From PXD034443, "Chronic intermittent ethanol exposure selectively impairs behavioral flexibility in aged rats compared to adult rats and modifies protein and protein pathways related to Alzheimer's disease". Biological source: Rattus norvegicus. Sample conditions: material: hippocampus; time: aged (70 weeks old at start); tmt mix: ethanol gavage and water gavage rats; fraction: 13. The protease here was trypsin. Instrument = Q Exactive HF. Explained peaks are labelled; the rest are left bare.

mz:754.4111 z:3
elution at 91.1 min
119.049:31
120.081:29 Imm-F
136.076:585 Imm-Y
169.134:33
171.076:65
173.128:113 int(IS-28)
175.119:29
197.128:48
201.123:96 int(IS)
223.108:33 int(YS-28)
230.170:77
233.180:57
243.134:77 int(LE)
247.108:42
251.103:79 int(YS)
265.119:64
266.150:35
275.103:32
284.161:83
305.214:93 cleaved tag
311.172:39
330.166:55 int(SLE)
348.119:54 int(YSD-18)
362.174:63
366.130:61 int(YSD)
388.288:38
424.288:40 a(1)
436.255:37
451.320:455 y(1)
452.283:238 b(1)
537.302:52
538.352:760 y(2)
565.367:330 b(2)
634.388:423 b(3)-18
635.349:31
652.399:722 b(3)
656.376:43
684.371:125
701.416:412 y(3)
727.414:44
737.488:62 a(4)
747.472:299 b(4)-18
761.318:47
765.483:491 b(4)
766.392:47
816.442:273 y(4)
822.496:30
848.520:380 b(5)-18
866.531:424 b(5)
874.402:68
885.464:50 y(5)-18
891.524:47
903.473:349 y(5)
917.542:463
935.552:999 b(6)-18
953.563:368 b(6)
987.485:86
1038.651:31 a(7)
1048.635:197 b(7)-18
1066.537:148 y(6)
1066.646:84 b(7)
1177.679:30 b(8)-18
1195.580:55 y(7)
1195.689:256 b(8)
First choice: [TMTpro]-FISLTSLEYSDYSK[TMTpro] - 0.99
Modifications: a TMTpro tag on the N-terminus and a TMTpro tag on K14; Elemental formula: C92[13C]14H163N17[15N]4O32; Share of listed intensity explained: 83%